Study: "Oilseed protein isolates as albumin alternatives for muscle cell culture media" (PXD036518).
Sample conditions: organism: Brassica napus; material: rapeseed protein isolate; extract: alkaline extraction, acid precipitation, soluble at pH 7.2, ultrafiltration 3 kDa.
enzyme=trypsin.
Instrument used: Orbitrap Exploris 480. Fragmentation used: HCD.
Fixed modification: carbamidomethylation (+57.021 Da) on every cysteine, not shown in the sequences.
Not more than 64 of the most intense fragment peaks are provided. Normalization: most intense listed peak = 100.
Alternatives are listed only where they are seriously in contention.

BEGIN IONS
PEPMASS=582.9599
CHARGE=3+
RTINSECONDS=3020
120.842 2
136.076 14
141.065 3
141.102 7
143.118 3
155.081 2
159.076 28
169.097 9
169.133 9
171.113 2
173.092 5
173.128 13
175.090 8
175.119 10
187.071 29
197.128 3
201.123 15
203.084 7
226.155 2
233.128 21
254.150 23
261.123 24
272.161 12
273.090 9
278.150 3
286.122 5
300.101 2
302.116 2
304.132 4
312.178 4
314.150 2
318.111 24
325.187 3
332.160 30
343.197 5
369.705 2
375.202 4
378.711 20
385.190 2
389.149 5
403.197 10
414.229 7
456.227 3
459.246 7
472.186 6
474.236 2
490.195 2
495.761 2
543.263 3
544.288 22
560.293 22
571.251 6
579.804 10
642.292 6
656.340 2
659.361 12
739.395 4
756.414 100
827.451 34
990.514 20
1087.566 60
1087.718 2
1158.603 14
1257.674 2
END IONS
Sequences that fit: {"DAMATVAPYAPVTFHR": 0.99}
Mods: none | Theoretical neutral mass: 1745.8559 Da | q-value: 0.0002 | Neutral mass: 1745.858 Da | Stretches of unproven order: D1-A2
Peak identities: 136.08 = immonium Y, 141.10 = int. AP-CO, 143.12 = int. VA-CO, 155.08 = int. AT-H2O, 159.08 = a2, 169.10 = int. AP, 169.13 = int. PV-CO, 171.11 = int. VA, 173.09 = int. AT, 173.13 = int. TV-CO, 175.09 = int. AM-CO, 175.12 = y1, 187.07 = b2, 197.13 = int. PV, 201.12 = int. TV, 203.08 = int. AM, 233.13 = int. PY-CO, 254.15 = int. ATV-H2O, 261.12 = int. PY, 272.16 = int. ATV, 286.12 = int. MAT-H2O, 300.10 = b3-H2O, 304.13 = int. MAT, 312.18 = y2, 318.11 = b3, 332.16 = int. APY, 343.20 = int. ATVA, 369.71 = y6-H2O++, 378.71 = y6++, 389.15 = b4, 403.20 = int. MATV, 414.23 = y7++, 459.25 = y3, 472.19 = b5-H2O, 490.20 = b5, 495.76 = y8++, 543.26 = y4-NH3, 544.29 = y9++, 560.29 = y4, 571.25 = b6-H2O, 579.80 = y10++, 642.29 = b7-H2O, 659.36 = y5, 739.40 = y6-NH3, 756.41 = y6, 827.45 = y7, 990.51 = y8, 1087.57 = y9, 1158.60 = y10, 1257.67 = y11